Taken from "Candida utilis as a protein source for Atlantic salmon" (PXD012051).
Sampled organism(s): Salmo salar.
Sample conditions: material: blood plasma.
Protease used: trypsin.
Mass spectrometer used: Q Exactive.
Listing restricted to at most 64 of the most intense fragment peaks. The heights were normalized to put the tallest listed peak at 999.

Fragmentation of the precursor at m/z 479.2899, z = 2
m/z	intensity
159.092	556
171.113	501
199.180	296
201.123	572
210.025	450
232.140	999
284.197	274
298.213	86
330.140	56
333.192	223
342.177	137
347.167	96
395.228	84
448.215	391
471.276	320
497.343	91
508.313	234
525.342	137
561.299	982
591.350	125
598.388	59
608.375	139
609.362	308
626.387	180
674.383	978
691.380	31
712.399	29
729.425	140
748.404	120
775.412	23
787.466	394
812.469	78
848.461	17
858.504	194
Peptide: VAILLTDGR (prob. 0.99)
Elemental formula: C42H76N12O13
Matched intensity: 53%
Order taken from the database: G8-R9
Peak annotations:
ion	m/z
b2	171.113
y2	232.140
b3	284.197
internal AIL	298.213
y3-17	330.140
y3	347.167
y4	448.215
y5	561.299
y6	674.383
y7	787.466
y8	858.504